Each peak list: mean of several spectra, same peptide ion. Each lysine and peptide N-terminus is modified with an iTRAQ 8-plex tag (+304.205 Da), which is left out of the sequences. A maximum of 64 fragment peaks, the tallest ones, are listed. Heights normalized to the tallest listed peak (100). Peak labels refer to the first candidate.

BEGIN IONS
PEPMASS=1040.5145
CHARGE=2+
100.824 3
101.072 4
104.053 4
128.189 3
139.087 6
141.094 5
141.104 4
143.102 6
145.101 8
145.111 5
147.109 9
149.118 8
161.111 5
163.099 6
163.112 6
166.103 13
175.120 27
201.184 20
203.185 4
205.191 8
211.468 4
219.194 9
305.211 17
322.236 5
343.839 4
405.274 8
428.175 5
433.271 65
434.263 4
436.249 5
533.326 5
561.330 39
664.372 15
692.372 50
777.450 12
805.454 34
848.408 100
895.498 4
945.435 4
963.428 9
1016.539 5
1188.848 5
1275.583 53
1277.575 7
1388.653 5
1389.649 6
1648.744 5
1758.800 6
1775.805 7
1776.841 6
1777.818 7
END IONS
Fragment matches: y1 +R at 175.120, y8 at 848.408, y9 +N[+0.9840] at 963.428, y12 +PNT at 1275.583, y13 +L at 1388.653, b1 +Q at 433.271, b2 +Q at 561.330, b3 +M at 692.372, b4 +L at 805.454, b6 +PN at 1016.539, y9-H2O at 945.435, a1 at 405.274, a2 at 533.326, a3 at 664.372, a4 at 777.450, int PNTN[+0.9840] at 428.175, imm. Q at 101.072, imm. M at 104.053, cleaved tag at 305.211, y13 M+1 at 1389.649
Peptide call: QQMLPNTN[+0.9840]GGMLNSNR (very high, 98%)
Mods: deamidation on N8
Formula: C77[13C]7H142N27[15N]O29S2
Theoretical neutral mass: 2079.0144 Da
Explained intensity: 70%
Cleavages seen: 8 of 15
Taxon: Escherichia coli
Residues whose order the peaks leave open: P5-N6, G9-N15

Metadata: The sample originates from Escherichia coli. The method of fragmentation was HCD.